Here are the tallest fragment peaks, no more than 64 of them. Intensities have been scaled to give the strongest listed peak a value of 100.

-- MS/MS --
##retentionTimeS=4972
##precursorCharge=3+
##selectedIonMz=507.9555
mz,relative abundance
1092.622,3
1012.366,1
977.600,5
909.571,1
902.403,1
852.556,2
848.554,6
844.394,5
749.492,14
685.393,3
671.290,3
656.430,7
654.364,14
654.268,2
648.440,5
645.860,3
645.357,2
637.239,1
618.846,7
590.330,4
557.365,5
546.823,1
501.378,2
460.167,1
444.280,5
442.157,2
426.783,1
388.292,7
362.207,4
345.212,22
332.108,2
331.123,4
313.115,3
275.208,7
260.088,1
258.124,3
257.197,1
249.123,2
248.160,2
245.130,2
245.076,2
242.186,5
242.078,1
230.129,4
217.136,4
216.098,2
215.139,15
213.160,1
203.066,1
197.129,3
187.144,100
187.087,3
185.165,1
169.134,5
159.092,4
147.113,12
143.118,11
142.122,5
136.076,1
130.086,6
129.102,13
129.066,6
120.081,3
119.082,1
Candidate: TIAGSDEVTFILKK
ID confidence: 0.99
Formula: C69H116N16O22
Theoretical neutral mass: 1520.8450 Da
Bonds covered: 12 of 13
Source protein: Vitellogenin (NEMVEDRAFT_v1g205229, A7S177)
Location: 449-462
Organism: Nematostella vectensis
Observed mass: 1520.845 Da
Termini: one end was not made by the enzyme
Order not shown by the fragments: T1-I2
Peak assignments:
120.08: imm. F
129.07: internal-AG
129.10: y1-H2O
130.09: y1-NH3
147.11: y1
187.14: a2
197.13: b2-H2O
203.07: internal-SD
215.14: b2
216.10: internal-AGS
242.08: internal-GSD-H2O
242.19: internal-LK
245.08: internal-DE
249.12: internal-TF
257.20: y2-H2O
260.09: internal-GSD
275.21: y2
331.12: internal-AGSD
332.11: internal-SDE
362.21: internal-TFI
388.29: y3
501.38: y4
546.82: y9^2
590.33: y10^2
618.85: y11^2
645.36: y12-H2O^2
645.86: y12-NH3^2
648.44: y5
654.36: y12^2
749.49: y6
848.55: y7
977.60: y8
1092.62: y9

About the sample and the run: Organism: Nematostella vectensis. The protease here was trypsin. The instrument was Q Exactive, and the fragmentation method was HCD.